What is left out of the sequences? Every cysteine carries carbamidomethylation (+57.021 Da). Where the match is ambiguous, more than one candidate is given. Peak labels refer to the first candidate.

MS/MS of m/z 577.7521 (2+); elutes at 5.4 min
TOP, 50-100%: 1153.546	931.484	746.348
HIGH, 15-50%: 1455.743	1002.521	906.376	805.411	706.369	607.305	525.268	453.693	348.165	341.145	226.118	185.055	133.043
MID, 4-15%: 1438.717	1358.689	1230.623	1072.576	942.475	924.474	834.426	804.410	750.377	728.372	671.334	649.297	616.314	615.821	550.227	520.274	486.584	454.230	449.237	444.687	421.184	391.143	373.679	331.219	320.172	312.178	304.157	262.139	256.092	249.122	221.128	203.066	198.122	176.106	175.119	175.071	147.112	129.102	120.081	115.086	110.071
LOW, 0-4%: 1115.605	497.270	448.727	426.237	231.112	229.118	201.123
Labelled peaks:
* 147.112 = y1+ +K
* 421.184 = y4+ +GCG
* 550.227 = y5+ +E
* 649.297 = y6+ +V
* 746.348 = y7+ +P
* 373.679 = y7++
* 906.376 = y8+ +C
* 453.693 = y8++
* 249.122 = b2+ +FT
* 129.102 = y1-H2O+
* 444.687 = y8-H2O++
* 231.112 = b2-H2O+
* 391.143 = b3-H2O+
* 221.128 = a2+
* 120.081 = imm F
* 133.043 = imm C(cam)
ID: FTCPVEGCGK, 0.99
Formula: C48H75N13O16S2
Error: +0.0 ppm
Share of listed intensity explained: 24%
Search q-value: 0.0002
Order taken from the database: F1-T2, G7-G9
Probable co-eluting peptide: DSAPQDLAPQVSAHHR, charge 3, m/z 576.95; its peaks: y1+ 175.119, b2+ 203.066, y2+ 312.178, y3+ 449.237, y4+ 520.274, y5+ 607.305, y6+ 706.369, y7+ 834.426, y8+ 931.484, y9+ 1002.521, y10+ 1115.605, y11+ 1230.623, y12+ 1358.689, y13+ 1455.743

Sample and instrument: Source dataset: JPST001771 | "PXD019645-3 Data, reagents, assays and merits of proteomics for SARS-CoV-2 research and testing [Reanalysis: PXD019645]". Conditions of this sample: material: cells. Cleavage enzyme: trypsin. The mass spectrometer used for acquisition was Orbitrap Fusion Lumos.